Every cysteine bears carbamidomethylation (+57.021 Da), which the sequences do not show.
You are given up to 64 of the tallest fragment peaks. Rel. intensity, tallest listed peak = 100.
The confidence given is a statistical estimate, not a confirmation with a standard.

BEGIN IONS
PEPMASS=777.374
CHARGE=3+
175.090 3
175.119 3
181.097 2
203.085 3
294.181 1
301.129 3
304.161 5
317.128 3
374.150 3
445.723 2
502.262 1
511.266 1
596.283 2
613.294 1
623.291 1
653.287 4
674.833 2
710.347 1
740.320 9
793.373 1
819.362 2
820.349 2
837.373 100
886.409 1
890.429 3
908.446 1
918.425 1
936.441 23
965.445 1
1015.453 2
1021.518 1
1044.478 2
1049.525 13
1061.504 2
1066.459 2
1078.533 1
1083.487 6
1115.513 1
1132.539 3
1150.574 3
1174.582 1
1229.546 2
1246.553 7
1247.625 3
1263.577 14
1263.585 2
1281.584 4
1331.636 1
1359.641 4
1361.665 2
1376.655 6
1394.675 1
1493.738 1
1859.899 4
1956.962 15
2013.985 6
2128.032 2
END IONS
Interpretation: MANGPPGTKDNPTIVPSGYEER
ID confidence: 0.99
PTMs: none
Calculated monoisotopic mass: 2329.1009 Da
Protein match: Cytochrome c oxidase subunit 5B, mitochondrial (NEMVEDRAFT_v1g116927, A7SG22)
Organism: Nematostella vectensis
Order not shown by the fragments: M1-A2, P6-D10, G18-E20
Annotated peaks: 175.12 -> y1, 304.16 -> y2, 653.29 -> y5, 740.32 -> y6, 837.37 -> y7, 936.44 -> y8, 1049.53 -> y9, 1150.57 -> y10, 1247.63 -> y11, 1361.67 -> y12, 1859.90 -> y17, 1956.96 -> y18, 2013.99 -> y19, 2128.03 -> y20, 203.09 -> b2, 317.13 -> b3, 374.15 -> b4, 1083.49 -> b11, 1281.58 -> b13, 1394.68 -> b14, 1493.74 -> b15, 819.36 -> y7-H2O, 820.35 -> y7-NH3, 918.43 -> y8-H2O, 1066.46 -> b11-NH3, 1263.58 -> b13-H2O, 1376.66 -> b14-H2O, 175.09 -> a2, 613.29 -> int(PGTKDN)

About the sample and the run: Organism: Nematostella vectensis. The protease here was trypsin. The instrument in this experiment was Q Exactive. Charge deconvolution was applied to those fragments whose charge was readable.